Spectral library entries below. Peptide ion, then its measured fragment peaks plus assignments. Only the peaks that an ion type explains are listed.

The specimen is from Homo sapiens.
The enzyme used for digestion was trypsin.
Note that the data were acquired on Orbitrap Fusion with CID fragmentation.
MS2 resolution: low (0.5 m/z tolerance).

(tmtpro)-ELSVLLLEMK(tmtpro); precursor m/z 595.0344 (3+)
Peak: 412.92 / 12 <y4++>
Peak: 423.94 / 21 <b5++>
Peak: 451.30 / 75 <y1>
Peak: 452.30 / 10 <y1 iso1>
Peak: 480.36 / 77 <b6++>
Peak: 536.96 / 100 <b7++>
Peak: 582.46 / 56 <y2>
Peak: 583.38 / 6 <y2 iso1>
Peak: 601.59 / 59 <b8++>
Peak: 667.03 / 67 <b9++>
Peak: 693.40 / 7 <y3-H2O>
Peak: 711.44 / 28 <y3>
Peak: 712.35 / 6 <y3 iso1>
Peak: 846.48 / 16 <b5>
Peak: 847.50 / 6 <b5 iso1>
Peak: 959.57 / 13 <b6>
Peak: 960.61 / 7 <b6 iso1>
Confidence in the match: 99%